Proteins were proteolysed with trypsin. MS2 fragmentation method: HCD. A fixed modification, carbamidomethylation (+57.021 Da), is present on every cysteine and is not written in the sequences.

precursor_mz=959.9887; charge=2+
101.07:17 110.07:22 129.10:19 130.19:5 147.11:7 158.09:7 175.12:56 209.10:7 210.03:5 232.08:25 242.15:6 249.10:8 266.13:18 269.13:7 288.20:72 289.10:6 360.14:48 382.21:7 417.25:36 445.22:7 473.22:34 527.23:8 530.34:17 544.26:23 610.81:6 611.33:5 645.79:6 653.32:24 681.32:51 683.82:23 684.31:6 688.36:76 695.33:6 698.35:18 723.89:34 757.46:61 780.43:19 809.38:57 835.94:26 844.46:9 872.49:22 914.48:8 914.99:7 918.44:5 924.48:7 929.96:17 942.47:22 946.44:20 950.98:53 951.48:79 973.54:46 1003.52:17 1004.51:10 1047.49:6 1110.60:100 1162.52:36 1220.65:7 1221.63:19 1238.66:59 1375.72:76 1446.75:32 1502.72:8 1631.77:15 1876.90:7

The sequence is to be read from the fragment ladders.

The uncharged mass of the precursor at m/z 959.9887 (2+) is 1917.963 Da.

Reading the y ions from the C-terminus, with water plus a proton (19.018) as the start:
y1 175.12: +156.10 = R
y2 288.20: +113.08 = L/I
y3 417.25: +129.05 = maybe E
y4 530.34: +113.09 = L/I
y6 757.46: +227.12 = a gap that fits A + R, or L/I + N, or Q + V (order open)
y7 872.49: +115.03 = D
y8 973.54: +101.05 = T
y9 1110.60: +137.06 = H
y10 1238.66: +128.06 = Q
y11 1375.72: +137.06 = H
y12 1446.75: +71.03 = A
From the last y ion up to MH+: 472.22 = a gap, not read here

The b series goes from the N-terminus, and its starting value is a proton (1.007):
b2 232.08: +231.07 = a gap that fits A + C(+57.02) (order open)
b3 360.14: +128.06 = Q
b4 473.22: +113.08 = L/I
b5 544.26: +71.04 = A
b6 681.32: +137.06 = H
b7 809.38: +128.06 = Q
b8 946.44: +137.06 = H
b9 1047.49: +101.05 = T
b10 1162.52: +115.03 = D
b(n) 1502.72: +340.20 = a gap, not read here
b(n) 1631.77: +129.05 = maybe E
From: last b ion; to: whole peptide (MH+ - H2O); difference: 269.19 = a gap that fits L/I + R (order open)

Together the steps give (231.07 Da)QLAHQHTD(227.12 Da)L(129.05 Da)LR, with each open stretch written as its mass. L = Leu or Ile.

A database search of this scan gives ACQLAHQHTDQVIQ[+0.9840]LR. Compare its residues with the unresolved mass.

AC[+57.0215] weighs 231.068, for the gap of 231.07.
QV weighs 227.127, for the gap of 227.12.
Q[+0.9840] weighs 129.043, for the gap of 129.05.
The peptide's calculated mass is 1917.948 Da.

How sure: confident, 99%
Peak assignments: immonium Q (101.07), immonium H (110.07), y1-NH3 (158.09), y1 (175.12), int AH (209.10), b2 (232.08), int QL (242.15), int HQ (266.13), y2 (288.20), int CQ (289.10), b3 (360.14), y3 (417.25), b4 (473.22), b5-NH3 (527.23), y4 (530.34), b5 (544.26), y10-NH3²⁺ (611.33), b11²⁺ (645.79), a6 (653.32), b6 (681.32), y11²⁺ (688.36), b12²⁺ (695.33), y12²⁺ (723.89), y6 (757.46), y13²⁺ (780.43), b7 (809.38), y14-NH3²⁺ (835.94), y14²⁺ (844.46), y7 (872.49), y15²⁺ (924.48), b8 (946.44), precursor-H2O²⁺ (950.98), precursor-NH3²⁺ (951.48), y8 (973.54), b9 (1047.49), y9 (1110.60), b10 (1162.52), y10-H2O (1220.65), y10-NH3 (1221.63), y10 (1238.66), y11 (1375.72), y12 (1446.75), b13 (1502.72), b14 (1631.77)